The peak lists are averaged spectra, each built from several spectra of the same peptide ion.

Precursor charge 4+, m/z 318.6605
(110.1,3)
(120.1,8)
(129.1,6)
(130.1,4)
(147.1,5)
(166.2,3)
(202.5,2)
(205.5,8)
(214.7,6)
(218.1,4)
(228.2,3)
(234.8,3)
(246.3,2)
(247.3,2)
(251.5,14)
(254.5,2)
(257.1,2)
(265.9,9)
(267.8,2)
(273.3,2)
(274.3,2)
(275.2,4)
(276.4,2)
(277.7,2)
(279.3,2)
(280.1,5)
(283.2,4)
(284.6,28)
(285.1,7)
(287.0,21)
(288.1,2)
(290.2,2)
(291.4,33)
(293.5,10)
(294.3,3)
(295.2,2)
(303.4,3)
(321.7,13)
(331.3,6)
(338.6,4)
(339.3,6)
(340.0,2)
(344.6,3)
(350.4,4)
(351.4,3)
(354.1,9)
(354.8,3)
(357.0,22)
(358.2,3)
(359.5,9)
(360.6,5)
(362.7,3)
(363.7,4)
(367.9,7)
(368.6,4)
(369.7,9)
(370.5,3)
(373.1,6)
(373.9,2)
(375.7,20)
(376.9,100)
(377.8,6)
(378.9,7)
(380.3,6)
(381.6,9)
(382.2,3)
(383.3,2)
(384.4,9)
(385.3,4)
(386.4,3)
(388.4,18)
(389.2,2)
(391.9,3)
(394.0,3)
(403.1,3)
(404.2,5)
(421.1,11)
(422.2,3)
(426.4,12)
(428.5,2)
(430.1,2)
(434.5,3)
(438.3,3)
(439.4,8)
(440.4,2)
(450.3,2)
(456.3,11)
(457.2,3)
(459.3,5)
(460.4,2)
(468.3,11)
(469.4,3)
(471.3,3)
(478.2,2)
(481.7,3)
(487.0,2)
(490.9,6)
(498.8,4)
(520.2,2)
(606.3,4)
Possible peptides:
- M[+15.9949]GSEVFHHLAK | 0.99
Share of listed intensity explained: 34%
Backbone bonds with an ion: 6 of 10
Protein match: Enolase (eno, P0A6P9)
Residues: 185-195
Organism: Escherichia coli
Residues the ladder does not order: G2-E4, F6-H7, L9-A10
Peak assignments: imm. H 110.1 | imm. F 120.1 | y1 147.1 | y6+++ or b5-H2O++ 251.5 | y7+++ 284.6 | y3 331.3 | y10+++ 375.7 | y6++ 376.9 | b4 421.1 | b4 13C 422.2 | y7++ 426.4 | y4 468.3 | y4 13C 469.4 | b5 520.2

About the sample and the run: Sample species: Escherichia coli. Note that fragmentation was by CID. Fragment masses are of low resolution, good to about 0.5 m/z.